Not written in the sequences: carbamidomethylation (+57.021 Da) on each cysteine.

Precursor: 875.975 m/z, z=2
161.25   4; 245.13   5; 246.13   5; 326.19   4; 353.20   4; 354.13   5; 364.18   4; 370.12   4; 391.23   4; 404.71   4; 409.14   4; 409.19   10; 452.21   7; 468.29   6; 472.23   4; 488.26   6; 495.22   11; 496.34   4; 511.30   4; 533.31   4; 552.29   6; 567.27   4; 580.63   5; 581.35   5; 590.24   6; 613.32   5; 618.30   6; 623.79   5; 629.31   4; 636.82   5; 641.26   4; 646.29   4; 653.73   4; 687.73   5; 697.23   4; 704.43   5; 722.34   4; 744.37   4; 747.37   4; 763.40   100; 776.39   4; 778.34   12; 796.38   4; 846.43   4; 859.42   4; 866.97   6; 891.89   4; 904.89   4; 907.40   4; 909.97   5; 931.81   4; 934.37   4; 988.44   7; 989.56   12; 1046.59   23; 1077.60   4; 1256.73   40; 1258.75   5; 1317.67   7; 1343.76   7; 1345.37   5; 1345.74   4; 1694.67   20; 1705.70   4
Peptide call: MIYSPIGLIPNIYEK (99%)
Mods: none | Explained intensity: 44% | Observed mass: 1749.935 Da | Order not shown by the fragments: M1-I2, P5-I6, P10-N11, I12-K15
Fragment annotation:
763.40: y6
1256.73: y11
1046.59: y9
989.56: y8
495.22: b4
1343.76: y12
866.97: p-H2O²⁺
552.29: y4
245.13: b2
744.37: b7-H2O

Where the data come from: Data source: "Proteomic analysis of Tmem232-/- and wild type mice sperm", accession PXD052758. The sample material stems from Mus musculus. Conditions of this sample: material: sperm from caudal epididymis; time: 8 weeks old; multiplexed genotypes: Tmem232 knockout and wild type. The peptides come from proteins digested with trypsin. The instrument in this experiment was timsTOF Pro. Multiply charged fragments may be listed at their singly charged m/z, since the data were charge-deconvoluted.